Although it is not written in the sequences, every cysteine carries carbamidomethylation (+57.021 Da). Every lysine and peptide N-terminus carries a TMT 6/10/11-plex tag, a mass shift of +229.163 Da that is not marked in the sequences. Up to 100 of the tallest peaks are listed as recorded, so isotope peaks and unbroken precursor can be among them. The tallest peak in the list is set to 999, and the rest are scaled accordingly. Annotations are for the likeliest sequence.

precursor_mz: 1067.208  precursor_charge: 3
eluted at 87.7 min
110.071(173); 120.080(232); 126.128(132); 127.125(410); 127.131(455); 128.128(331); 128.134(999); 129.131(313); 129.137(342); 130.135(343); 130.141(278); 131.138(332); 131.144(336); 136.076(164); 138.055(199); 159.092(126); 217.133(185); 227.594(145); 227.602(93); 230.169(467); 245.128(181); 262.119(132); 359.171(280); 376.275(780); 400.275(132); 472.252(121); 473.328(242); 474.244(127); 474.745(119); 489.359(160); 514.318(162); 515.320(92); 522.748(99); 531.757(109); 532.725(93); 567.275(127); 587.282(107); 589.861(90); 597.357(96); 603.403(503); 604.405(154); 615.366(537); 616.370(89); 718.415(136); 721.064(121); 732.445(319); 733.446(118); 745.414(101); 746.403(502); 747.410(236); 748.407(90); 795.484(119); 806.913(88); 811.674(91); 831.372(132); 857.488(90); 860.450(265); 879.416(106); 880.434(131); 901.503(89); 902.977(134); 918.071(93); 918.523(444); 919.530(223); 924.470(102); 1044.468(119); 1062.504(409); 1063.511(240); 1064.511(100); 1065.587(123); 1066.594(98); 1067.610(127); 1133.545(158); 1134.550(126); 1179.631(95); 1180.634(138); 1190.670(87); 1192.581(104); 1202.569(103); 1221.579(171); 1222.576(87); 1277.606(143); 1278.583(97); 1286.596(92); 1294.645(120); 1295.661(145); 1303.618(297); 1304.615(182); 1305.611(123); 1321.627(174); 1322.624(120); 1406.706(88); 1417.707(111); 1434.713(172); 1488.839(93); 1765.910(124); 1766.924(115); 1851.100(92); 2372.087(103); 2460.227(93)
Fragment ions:
- immonium F, 120.08
- reporter, 126.13
- reporter, 127.13
- reporter, 127.13
- reporter, 128.13
- reporter, 128.13
- reporter, 129.13
- reporter, 129.14
- reporter, 130.14
- reporter, 130.14
- reporter, 131.14
- reporter, 131.14
- immonium W, 159.09
- internal PF-CO, 217.13
- intact tag, 230.17
- internal PF, 245.13
- internal FN, 262.12
- internal PFN, 359.17
- y1, 376.28
- b2, 400.28
- internal LPFN, 472.25
- y2, 489.36
- b3, 514.32
- b3 isotope, 515.32
- internal PFNID, 587.28
- b4-H2O, 597.36
- y3, 603.40
- y3 isotope, 604.41
- b4, 615.37
- b4 isotope, 616.37
- a5, 718.42
- y4, 732.45
- y4 isotope, 733.45
- b5, 746.40
- b5 isotope, 747.41
- b5 2nd isotope, 748.41
- b6, 860.45
- y5-NH3, 901.50
- y5, 918.52
- y5 isotope, 919.53
- b8, 1062.50
- b8 isotope, 1063.51
- b8 2nd isotope, 1064.51
- y6, 1065.59
- y6 isotope, 1066.59
- b9, 1133.55
- b9 isotope, 1134.55
- y7, 1179.63
- y7 isotope, 1180.63
- b10-H2O, 1202.57
- b11-H2O, 1303.62
- b11-H2O isotope, 1304.62
- b11-H2O 2nd isotope, 1305.61
- b11, 1321.63
- b11 isotope, 1322.62
- a12, 1406.71
- b12, 1434.71
- y12, 1765.91
- y12 isotope, 1766.92
Likeliest peptide: GLNTMNSDASTLPFNIDNFWENLK 99%
PTMs: only the fixed ones
Backbone bonds with an ion: 16 of 23
Organism: Mus musculus

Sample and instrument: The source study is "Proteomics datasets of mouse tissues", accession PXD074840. The sample derives from Mus musculus. Tissue-resolved proteome and N-glycoproteome atlas of adult male and female C57BL/6N mice across many tissues. Each tissue was analysed as a TMT 11-plex set of five males and five females plus a pooled reference. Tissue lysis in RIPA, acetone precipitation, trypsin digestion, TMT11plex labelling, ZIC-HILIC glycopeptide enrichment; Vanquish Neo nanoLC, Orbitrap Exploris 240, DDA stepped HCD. Sample conditions: strain: C57BL/6N; sex: male and female mixed in TMT set. Digestion of the proteins employed trypsin. Acquisition: HCD on Orbitrap Exploris 240.